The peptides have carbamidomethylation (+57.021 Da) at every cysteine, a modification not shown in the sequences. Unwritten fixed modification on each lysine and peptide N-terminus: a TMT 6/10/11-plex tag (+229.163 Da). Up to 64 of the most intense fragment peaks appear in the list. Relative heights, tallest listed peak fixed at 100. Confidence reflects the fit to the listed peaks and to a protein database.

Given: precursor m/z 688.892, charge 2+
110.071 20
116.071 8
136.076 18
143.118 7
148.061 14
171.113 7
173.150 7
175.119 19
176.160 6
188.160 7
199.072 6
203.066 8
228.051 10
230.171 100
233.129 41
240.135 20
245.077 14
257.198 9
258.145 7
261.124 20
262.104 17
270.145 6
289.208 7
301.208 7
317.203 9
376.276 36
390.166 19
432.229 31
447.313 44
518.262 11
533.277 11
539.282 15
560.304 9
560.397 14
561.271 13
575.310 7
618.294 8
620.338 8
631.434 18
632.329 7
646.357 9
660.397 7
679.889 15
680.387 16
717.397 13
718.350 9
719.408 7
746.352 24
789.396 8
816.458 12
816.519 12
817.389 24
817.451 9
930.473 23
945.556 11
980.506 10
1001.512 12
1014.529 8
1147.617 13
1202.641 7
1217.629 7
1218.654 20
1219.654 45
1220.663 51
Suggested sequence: SDEGQAIAK 99%
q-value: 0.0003 | From protein: TPR repeat (Synpcc7942_0926, Q31PR3) | Position in protein: 129-137 | Species: Synechococcus elongatus | Measured neutral mass: 1375.769 Da
Explained peaks:
110.071 20 ?
116.071 8 ?
136.076 18 ?
143.118 7 ?
148.061 14 ?
171.113 7 ?
173.150 7 ?
175.119 19 ?
176.160 6 ?
188.160 7 ?
199.072 6 ?
203.066 8 ?
228.051 10 ?
230.171 100 intact tag
233.129 41 ?
240.135 20 ?
245.077 14 ?
257.198 9 ?
258.145 7 ?
261.124 20 ?
262.104 17 ?
270.145 6 ?
289.208 7 a1
301.208 7 ?
317.203 9 b1
376.276 36 y1
390.166 19 ?
432.229 31 b2
447.313 44 y2
518.262 11 ?
533.277 11 a3
539.282 15 ?
560.304 9 ?
560.397 14 y3
561.271 13 b3
575.310 7 ?
618.294 8 b4
620.338 8 ?
631.434 18 y4
632.329 7 ?
646.357 9 ?
660.397 7 ?
679.889 15 prec-H2O^2+
680.387 16 prec-H2O^2+ isotope
717.397 13 ?
718.350 9 a5
719.408 7 ?
746.352 24 b5
789.396 8 a6
816.458 12 ?
816.519 12 y6
817.389 24 b6
817.451 9 ?
930.473 23 b7
945.556 11 y7
980.506 10 ?
1001.512 12 b8
1014.529 8 ?
1147.617 13 ?
1202.641 7 ?
1217.629 7 ?
1218.654 20 ?
1219.654 45 ?
1220.663 51 ?

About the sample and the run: Sample source (organism): Synechococcus elongatus PCC 7942 = FACHB-805. Experimental condition: strain: PCC 7942; time: dawn; extract: insoluble pellet fraction. The proteins were cleaved with trypsin. The spectra come from Orbitrap Fusion Lumos, and fragmentation was by HCD.